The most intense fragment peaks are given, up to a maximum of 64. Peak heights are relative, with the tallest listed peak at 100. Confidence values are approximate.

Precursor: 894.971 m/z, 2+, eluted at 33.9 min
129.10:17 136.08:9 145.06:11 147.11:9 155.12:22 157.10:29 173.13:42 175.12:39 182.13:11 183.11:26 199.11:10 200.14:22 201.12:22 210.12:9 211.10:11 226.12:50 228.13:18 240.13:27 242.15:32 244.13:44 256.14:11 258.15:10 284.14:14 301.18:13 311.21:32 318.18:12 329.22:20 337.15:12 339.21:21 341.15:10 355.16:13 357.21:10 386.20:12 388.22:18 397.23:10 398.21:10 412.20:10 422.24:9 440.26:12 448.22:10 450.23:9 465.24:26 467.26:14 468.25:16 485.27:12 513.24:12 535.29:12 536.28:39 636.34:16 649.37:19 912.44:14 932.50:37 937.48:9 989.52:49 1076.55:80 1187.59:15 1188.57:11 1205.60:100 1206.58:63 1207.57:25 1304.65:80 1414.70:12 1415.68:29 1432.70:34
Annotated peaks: 175.12 (y1 +R), 318.18 (y2 +E(me)), 465.24 (y3 +F), 536.28 (y4 +A), 649.37 (y5 +L), 932.50 (y7 +PW), 989.52 (y8 +G), 1076.55 (y9 +S), 1205.60 (y10 +E), 1304.65 (y11 +V), 1432.70 (y12 +Q), 157.10 (b2 +VG), 244.13 (b3 +S), 357.21 (b4 +I), 485.27 (b5 +Q), 448.22 (y3-NH3), 1187.59 (y10-H2O), 1188.57 (y10-NH3), 1414.70 (y12-H2O), 1415.68 (y12-NH3), 226.12 (b3-H2O), 339.21 (b4-H2O), 467.26 (b5-H2O), 468.25 (b5-NH3), 937.48 (b10-NH3), 129.10 (a2), 173.13 (SI-CO internal), 183.11 (SI-H2O internal), 200.14 (QV-CO internal), 201.12 (SI internal), 228.13 (QV internal), 242.15 (IQ internal), 256.14 (PW-CO internal), 284.14 (PW internal), 386.20 (GSIQ internal), 397.23 (PWL internal)
Top hit: VGSIQVESGPWLAFE(me)R - 90%
Modifications: methylation on E15
Calculated mass: 1787.9206 Da
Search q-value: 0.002
Protein match: Beta-crystallin B3 (Crybb3, Q9JJU9)
Precursor neutral mass: 1787.927 Da
Order not fixed by the main ion series: V1-G2, P10-W11

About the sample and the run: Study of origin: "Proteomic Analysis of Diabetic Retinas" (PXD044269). The sample comes from Mus musculus. Sample details: strain: C57BL/6J; material: retina; extract: global proteome (no glycan enrichment). The proteins were cleaved with trypsin. Instrument: LTQ Orbitrap Velos, HCD.